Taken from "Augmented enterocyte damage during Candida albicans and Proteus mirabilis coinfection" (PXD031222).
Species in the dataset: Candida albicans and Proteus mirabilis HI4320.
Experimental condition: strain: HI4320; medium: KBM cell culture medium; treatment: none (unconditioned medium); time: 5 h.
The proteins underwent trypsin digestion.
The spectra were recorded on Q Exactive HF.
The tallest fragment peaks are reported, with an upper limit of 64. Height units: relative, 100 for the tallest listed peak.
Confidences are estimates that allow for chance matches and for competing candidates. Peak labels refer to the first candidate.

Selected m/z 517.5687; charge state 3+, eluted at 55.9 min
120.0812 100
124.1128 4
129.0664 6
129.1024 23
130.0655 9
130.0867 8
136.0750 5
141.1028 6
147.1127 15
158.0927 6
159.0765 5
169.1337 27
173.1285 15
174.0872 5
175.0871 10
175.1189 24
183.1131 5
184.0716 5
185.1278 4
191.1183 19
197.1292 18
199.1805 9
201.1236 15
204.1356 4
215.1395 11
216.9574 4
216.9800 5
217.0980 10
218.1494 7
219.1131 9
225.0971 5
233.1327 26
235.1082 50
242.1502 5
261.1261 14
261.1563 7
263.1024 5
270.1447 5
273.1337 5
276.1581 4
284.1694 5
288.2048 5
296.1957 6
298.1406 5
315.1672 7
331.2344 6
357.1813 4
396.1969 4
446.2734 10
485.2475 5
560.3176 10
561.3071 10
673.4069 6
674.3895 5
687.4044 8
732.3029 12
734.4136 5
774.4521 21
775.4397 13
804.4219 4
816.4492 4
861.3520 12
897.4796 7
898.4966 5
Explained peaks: 147.1127 y1 +K, 284.1694 y2 +H, 485.2475 y4 +NS, 732.3029 y6 +SC(+57.02), 861.3520 y7 +E, 263.1024 b2 +DF, 129.1024 y1-H2O, 130.0867 y1-NH3, 235.1082 a2, 315.1672 internal NSL, 120.0812 imm F
Peptide matches:
1. DFNSLIESC(+57.02)NSHK (confidence 99%)
Protein's organism: Proteus mirabilis